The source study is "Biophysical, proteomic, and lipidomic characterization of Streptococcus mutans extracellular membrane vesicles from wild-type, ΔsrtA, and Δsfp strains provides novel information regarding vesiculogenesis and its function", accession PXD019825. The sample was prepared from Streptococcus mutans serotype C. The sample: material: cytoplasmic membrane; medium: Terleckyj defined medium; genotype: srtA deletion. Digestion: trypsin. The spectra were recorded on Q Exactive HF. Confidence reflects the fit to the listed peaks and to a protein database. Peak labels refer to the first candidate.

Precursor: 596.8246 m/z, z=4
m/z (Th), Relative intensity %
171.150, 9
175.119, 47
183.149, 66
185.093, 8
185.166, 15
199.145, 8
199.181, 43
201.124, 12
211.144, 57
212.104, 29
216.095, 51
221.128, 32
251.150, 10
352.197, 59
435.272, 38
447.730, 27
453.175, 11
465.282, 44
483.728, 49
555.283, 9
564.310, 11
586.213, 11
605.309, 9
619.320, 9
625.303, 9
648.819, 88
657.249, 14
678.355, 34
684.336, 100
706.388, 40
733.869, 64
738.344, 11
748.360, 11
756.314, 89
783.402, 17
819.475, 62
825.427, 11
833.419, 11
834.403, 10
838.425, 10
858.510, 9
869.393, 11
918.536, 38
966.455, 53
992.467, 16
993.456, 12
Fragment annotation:
- 175.119: y1+
- 738.344: y6+
- 447.730: y7++
- 605.309: y10++
- 648.819: y11++
- 684.336: y12++
- 733.869: y13++
- 783.402: y14++
- 678.355: y19+++
- 352.197: b3+
- 465.282: b4+
- 706.388: b7+
- 819.475: b8+
- 918.536: b9+
- 992.467: y8-NH3+
- 171.150: int VV-CO
- 183.149: int IP-CO
- 185.093: int PS
- 199.145: int VV
- 201.124: int TV
- 211.144: int IP
- 251.150: int HI
Potential peptides:
* LTHIPSGIVVASTVDRTQYGNR | very strong
Mods: none
Monoisotopic mass: 2383.2608 Da
Precursor error: +3.6 ppm
Bond coverage: 11 of 21
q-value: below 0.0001
Protein: Peptide chain release factor 2 (prfB, A0AAX1K595)
Position in protein: 260-281
Taxon: Streptococcus mutans
Order taken from the database: L1-H3, P5-G7, T13-D15, T17-N21